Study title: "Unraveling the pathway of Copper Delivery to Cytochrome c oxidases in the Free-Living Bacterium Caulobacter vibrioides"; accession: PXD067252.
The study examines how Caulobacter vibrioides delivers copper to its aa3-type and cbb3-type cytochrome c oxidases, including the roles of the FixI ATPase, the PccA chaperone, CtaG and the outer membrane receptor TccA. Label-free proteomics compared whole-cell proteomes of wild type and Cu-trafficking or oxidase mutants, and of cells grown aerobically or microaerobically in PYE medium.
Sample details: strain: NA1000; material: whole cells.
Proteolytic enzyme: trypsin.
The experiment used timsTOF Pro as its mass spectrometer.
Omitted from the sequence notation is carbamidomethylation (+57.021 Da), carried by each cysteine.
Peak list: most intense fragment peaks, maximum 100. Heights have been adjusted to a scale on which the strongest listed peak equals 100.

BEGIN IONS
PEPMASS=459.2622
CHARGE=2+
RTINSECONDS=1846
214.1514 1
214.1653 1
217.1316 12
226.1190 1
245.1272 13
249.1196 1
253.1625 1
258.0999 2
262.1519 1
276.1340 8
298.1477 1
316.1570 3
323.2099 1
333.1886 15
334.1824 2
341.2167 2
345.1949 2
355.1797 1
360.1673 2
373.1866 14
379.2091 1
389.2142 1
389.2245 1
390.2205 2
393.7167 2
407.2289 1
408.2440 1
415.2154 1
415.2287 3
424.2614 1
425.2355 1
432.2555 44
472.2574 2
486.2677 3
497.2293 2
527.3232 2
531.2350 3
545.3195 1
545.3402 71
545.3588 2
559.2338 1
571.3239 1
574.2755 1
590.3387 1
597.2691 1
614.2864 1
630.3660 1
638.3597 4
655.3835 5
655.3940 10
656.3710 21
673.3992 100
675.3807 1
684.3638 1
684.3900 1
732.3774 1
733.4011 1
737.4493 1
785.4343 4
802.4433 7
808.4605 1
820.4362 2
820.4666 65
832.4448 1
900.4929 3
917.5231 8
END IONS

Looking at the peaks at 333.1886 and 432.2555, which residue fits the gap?
Gap 99.0669: valine (V), residue mass 99.0684.

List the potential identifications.
PFQLVTGR
Match probability: 90%
Lower-ranked matches: nothing close

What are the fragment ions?
673.40 [y_6], 545.34 [y_5], 820.47 [y_7], 432.26 [y_4], 656.37 [y_6-NH3], 333.19 [y_3], 373.19 [b_3], 245.13 [b_2], 217.13 [a_2], 917.52 [precursor], 276.13 [int(FQ)], 655.38 [y_6-H2O], 415.23 [y_4-NH3], 486.27 [b_4], 345.19 [a_3], 341.22 [int(QLV)], 355.18 [b_3-H2O]